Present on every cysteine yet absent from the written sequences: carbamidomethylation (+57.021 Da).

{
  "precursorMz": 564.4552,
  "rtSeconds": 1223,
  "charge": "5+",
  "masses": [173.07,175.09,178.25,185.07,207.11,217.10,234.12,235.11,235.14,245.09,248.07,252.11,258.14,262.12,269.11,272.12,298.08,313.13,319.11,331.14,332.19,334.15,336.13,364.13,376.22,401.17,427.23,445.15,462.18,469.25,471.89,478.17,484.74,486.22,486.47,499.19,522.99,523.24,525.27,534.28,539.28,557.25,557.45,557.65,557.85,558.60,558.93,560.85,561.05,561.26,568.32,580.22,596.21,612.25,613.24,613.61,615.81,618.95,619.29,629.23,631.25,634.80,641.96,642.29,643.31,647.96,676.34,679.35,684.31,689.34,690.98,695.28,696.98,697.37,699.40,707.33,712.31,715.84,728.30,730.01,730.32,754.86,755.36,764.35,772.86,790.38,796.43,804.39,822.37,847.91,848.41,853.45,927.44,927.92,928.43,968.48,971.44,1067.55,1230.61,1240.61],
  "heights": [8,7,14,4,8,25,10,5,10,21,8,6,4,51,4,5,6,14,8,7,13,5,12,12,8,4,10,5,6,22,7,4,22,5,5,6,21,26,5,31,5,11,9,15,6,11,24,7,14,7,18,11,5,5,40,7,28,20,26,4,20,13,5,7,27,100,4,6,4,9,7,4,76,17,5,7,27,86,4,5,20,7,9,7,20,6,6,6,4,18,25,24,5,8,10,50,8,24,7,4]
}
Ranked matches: {"W(ox)QEGNVFSCSVMHEALHNHYTQK": "fair, 70%"}
Ions assigned:
175.09 a1
258.14 y2-NH3
313.13 b2-H2O
331.14 b2
376.22 y3
499.19 b4-H2O
539.28 y4
560.85 prec-H2O^5
561.05 prec-NH3^5
561.26 prec-NH3^5 isotope
613.24 b5-H2O
618.95 y15+++
619.29 y15+++ isotope
631.25 b5
647.96 y16+++
676.34 y5
689.34 y11++
696.98 y17+++
712.31 b6-H2O
730.01 y18+++
730.32 b6
754.86 y12++
755.36 y12++ isotope
790.38 y6
804.39 y13++
847.91 y14++
848.41 y14++ isotope
927.44 y7
927.92 y15++
928.43 y15++ isotope
971.44 y16++
1240.61 y10

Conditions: Origin (species): Homo sapiens. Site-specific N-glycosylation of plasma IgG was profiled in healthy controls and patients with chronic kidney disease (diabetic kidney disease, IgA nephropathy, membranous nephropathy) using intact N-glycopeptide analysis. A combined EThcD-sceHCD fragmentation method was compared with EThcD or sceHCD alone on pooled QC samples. Protein digestion was performed with trypsin. Tandem mass spectra were obtained on Orbitrap Fusion Lumos by means of HCD fragmentation.